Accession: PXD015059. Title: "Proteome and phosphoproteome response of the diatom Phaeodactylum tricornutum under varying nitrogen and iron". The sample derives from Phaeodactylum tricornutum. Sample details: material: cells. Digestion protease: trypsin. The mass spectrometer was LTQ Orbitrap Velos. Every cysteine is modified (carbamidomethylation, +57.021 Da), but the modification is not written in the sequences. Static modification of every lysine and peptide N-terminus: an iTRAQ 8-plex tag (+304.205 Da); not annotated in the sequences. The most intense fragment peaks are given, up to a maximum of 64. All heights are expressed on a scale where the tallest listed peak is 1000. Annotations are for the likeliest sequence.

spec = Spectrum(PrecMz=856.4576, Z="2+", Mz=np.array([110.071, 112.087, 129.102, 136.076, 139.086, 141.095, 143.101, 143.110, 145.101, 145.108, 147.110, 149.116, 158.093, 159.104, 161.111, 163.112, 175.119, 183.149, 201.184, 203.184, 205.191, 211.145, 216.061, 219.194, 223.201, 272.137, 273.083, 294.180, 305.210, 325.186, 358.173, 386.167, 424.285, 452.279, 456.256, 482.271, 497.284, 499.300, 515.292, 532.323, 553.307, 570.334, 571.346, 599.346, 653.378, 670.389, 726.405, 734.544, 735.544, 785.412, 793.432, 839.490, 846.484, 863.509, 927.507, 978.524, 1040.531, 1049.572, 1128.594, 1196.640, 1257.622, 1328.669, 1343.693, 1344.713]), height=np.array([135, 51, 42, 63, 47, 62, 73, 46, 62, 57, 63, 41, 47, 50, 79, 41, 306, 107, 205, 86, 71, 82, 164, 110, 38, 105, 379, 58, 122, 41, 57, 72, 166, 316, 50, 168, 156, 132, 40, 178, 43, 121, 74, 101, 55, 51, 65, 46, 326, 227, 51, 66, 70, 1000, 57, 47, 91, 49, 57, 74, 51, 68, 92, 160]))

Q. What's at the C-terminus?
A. R, arginine.

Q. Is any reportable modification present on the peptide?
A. The answer is yes: oxidation on M7.

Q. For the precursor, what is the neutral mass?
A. A neutral mass of 1710.901 Da follows from (m/z − 1.00728) × 2.

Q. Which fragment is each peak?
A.
y1+ 175.119
y4+ 499.300
y5+ 570.334
y8+ 927.507
b1+ 452.279
b2+ 599.346
b3+ 670.389
b4+ 785.412
y1-NH3+ 158.093
y2-NH3+ 272.137
y4-NH3+ 482.271
y5-NH3+ 553.307
y8-CH4SO+ 863.509
y10-CH4SO+ 1049.572
y11-CH4SO+ 1196.640
a1+ 424.285
a2+ 571.346
internal PLN 325.186
immonium R-NH3 112.087
intact tag 305.210

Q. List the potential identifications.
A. FFADPLM[+15.9949]APLNR
Assignment confidence: confident

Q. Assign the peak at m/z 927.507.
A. At m/z 927.507 the ion is y8+, which denotes the last 8 residues (PLMAPLNR), charge 1+.

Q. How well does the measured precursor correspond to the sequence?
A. The theoretical value, m/z 856.4608, yields a relative error of -3.7 ppm.

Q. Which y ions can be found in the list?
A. y1, y4, y5 and y8.